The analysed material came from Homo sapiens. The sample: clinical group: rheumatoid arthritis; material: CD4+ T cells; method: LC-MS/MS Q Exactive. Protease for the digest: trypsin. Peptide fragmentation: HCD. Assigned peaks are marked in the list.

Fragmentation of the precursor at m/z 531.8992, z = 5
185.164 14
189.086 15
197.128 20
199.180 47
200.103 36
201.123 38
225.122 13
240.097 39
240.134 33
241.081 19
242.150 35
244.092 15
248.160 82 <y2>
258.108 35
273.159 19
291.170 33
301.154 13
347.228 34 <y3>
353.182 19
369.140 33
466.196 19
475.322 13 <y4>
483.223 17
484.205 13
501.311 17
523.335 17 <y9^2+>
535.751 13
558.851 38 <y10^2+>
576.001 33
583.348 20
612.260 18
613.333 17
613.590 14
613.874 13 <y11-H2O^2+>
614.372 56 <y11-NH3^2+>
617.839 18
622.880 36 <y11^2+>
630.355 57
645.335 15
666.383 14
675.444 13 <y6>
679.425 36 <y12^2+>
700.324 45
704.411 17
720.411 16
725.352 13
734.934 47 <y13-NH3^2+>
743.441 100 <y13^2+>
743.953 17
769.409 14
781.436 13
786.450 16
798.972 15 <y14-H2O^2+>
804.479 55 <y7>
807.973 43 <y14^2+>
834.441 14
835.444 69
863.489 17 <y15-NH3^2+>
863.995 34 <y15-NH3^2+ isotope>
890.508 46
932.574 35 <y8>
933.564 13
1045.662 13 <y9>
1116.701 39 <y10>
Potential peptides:
1. VAQEKDQLQEQLQALKESLKVTK as its M+1 isotope	0.85
Formula: C115H200N32O39; Monoisotopic mass: 2653.4650 Da; Explained intensity: 41%; Organism: Homo sapiens; Order not shown by the fragments: V1-Q9, S18-L19, T22-K23